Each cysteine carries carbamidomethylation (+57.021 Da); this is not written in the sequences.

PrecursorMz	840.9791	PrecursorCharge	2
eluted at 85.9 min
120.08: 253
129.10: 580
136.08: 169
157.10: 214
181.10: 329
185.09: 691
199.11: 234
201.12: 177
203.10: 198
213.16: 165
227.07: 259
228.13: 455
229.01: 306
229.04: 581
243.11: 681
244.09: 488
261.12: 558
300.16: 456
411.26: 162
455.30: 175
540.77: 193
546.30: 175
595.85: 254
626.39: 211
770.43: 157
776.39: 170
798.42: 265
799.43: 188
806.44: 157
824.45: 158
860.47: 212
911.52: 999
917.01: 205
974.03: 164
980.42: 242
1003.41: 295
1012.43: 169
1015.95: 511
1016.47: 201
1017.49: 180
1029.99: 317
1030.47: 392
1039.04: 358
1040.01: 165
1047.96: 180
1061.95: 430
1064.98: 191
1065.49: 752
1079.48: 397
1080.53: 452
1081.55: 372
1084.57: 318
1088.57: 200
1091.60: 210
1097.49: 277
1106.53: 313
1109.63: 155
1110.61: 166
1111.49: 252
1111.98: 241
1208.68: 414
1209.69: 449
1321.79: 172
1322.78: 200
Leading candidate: KVVAEVGDIPTVLVQN
Assignment confidence: 0.90
Modifications: none
Elemental formula: C75H129N19O24
Calculated monoisotopic mass: 1679.9458 Da
Explained intensity: 25%
Backbone bonds with an ion: 6 of 15
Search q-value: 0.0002
Protein match: Ras-related protein Rab-23 (RAB23, Q9ULC3)
Measured neutral mass: 1679.944 Da
Peak assignments: {"y_2-H2O": 243.11, "y_2-NH3": 244.09, "y_2": 261.12, "b_11-H2O++": 546.30, "b_12-H2O++": 595.85, "b_6": 626.39, "y_7": 770.43, "b_9": 911.52, "b_11-H2O": 1091.60, "b_11": 1109.63, "b_12": 1208.68, "b_12 isotope": 1209.69, "b_13": 1321.79}

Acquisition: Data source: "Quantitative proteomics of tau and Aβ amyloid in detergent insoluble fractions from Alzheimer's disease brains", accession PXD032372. The sample was taken from Homo sapiens. Conditions of this sample: material: frontal cortex; clinical group: Alzheimer's disease. Digestion of the proteins employed Lys-N. Instrument: Orbitrap Eclipse; fragmentation: HCD.